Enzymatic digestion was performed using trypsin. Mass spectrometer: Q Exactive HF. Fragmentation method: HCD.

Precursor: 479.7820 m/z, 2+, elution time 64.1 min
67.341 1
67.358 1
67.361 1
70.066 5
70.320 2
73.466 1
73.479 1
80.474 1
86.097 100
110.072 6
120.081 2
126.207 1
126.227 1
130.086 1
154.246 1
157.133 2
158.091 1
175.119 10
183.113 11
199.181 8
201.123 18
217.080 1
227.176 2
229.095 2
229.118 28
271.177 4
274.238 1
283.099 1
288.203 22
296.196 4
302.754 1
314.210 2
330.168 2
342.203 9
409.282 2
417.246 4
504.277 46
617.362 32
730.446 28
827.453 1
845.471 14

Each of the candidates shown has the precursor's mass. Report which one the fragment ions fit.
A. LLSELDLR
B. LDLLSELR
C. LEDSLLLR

It's B: LDLLSELR. Counting the matched b and y ions gives 5 for A, 9 for B and 3 for C.

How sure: 99%
Peak identities: [(86.097, "immonium L/I"), (504.277, "y_4"), (617.362, "y_5"), (730.446, "y_6"), (229.118, "b_2"), (288.203, "y_2"), (201.123, "a_2"), (845.471, "y_7"), (175.119, "y_1"), (342.203, "b_3"), (199.181, "int LL-CO"), (417.246, "y_3"), (271.177, "y_2-NH3"), (330.168, "int LSE"), (314.210, "a_3"), (227.176, "int LL"), (158.091, "y_1-NH3"), (217.080, "int SE")]